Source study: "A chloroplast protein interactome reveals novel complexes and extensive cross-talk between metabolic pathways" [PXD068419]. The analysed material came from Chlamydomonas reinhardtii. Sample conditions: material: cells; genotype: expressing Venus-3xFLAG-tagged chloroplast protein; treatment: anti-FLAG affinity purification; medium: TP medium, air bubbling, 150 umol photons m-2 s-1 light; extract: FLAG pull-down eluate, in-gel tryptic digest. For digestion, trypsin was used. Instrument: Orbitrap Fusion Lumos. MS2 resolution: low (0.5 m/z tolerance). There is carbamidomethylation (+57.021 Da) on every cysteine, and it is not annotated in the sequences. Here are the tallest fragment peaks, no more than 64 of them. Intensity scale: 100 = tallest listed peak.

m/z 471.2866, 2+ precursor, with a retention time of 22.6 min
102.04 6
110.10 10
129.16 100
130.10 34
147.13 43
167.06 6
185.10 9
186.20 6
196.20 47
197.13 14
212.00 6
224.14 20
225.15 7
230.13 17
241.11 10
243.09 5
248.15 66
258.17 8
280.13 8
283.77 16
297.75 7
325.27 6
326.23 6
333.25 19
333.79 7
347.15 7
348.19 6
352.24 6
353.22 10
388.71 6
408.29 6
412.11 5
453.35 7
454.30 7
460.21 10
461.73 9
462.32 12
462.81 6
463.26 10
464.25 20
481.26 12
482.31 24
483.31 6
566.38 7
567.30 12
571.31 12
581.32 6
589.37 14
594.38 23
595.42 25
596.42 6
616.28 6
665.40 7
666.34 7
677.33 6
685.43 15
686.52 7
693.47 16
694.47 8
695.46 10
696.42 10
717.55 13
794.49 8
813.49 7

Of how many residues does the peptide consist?
It contains 8 residues.

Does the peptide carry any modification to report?
Yes, the peptide bears cyclisation to pyroglutamate on the N-terminus.

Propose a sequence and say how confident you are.
#1 [-17.0265]-QLKELVTK - 99%

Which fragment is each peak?
y1 at 147.13, y2 at 248.15, y3 at 347.15, y4 at 460.21, y5 at 589.37, y6 at 717.55, b2 at 225.15, b3 at 353.22, b4 at 482.31, b5 at 595.42, b6 at 694.47, y1-H2O at 129.16, y2-H2O at 230.13, y7-NH3 at 813.49, b4-H2O at 464.25, b6-NH3 at 677.33, a3 at 325.27, prec-H2O++ at 462.32, b4 13C at 483.31, b5 13C at 596.42